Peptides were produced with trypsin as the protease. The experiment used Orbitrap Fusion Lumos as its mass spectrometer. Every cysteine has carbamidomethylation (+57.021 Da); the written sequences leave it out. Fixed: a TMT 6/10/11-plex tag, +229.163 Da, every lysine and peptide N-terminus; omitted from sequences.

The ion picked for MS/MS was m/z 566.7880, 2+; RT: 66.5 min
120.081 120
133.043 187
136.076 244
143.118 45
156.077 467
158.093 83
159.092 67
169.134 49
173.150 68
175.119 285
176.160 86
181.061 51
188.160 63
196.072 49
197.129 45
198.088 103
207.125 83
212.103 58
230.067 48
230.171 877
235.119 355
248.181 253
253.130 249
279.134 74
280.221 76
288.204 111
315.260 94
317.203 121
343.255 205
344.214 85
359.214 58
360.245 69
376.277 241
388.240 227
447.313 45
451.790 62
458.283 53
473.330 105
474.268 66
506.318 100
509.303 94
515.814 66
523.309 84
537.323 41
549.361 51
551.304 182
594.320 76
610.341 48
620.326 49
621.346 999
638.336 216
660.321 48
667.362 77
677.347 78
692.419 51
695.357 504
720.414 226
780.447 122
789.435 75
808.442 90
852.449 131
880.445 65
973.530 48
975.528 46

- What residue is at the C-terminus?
  It is histidine (H).

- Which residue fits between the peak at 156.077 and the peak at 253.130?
  They sit 97.053 apart, and that matches proline (P) (residue mass 97.053).

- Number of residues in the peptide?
  7 residues long.

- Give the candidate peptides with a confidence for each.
  LYDVCPH (0.98)

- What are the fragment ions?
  {"621.346": "b3", "230.171": "cleaved tag", "156.077": "y1", "235.119": "y2-H2O", "253.130": "y2", "136.076": "immonium Y", "720.414": "b4", "343.255": "b1", "133.043": "immonium C(cam)", "852.449": "a5", "506.318": "b2", "315.260": "a1", "880.445": "b5", "692.419": "a4"}

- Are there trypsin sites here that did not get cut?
  None were missed.

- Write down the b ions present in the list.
  b1, b2, b3, b4 and b5.